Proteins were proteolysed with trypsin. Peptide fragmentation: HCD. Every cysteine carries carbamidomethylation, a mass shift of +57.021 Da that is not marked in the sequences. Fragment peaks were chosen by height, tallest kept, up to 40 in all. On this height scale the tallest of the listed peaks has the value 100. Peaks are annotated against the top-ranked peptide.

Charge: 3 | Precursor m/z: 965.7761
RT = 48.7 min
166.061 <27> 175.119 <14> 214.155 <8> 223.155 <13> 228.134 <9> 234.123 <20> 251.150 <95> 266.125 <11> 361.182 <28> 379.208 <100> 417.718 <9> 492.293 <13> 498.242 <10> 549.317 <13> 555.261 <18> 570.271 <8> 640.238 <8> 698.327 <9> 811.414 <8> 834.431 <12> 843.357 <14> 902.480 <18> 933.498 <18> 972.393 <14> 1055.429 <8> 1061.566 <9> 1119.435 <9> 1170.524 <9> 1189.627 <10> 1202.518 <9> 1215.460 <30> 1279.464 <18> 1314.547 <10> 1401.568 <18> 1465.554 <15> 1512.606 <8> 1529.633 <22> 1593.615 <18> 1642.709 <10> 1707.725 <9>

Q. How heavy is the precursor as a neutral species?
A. With 1.00728 as the proton mass, (m/z − 1.00728) × 3 = 2894.306 Da.

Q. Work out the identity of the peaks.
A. b3 = 379.208, b2 = 251.150, y10-CH4SO = 1215.460, y3 = 361.182, y5 = 555.261, b9 = 933.498, y10 = 1279.464, y12-CH4SO = 1401.568, y13 = 1593.615, y12 = 1465.554, y7 = 843.357, y8 = 972.393, y1 = 175.119, a2 = 223.155, b5 = 549.317, b4 = 492.293, b8 = 834.431, internal-HQ = 266.125, b11 = 1189.627, y14-CH4SO = 1642.709, y4 = 498.242, b8(2+) = 417.718, b10 = 1061.566, y9 = 1119.435, y21(2+) = 1202.518, internal-VQ = 228.134, y21-CH4SO(2+) = 1170.524, y9-CH4SO = 1055.429, y10(2+) = 640.238

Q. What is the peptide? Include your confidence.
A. IHQIGPGMVQQIQSVCM(+15.99)ECQGHGER, 99%

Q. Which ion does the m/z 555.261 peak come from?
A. m/z 555.261 is labelled y5, which refers to the last 5 residues (GHGER), charge 1+.

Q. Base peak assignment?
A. The identity of the m/z 379.208 peak is b3: the first 3 residues (IHQ), charge 1+.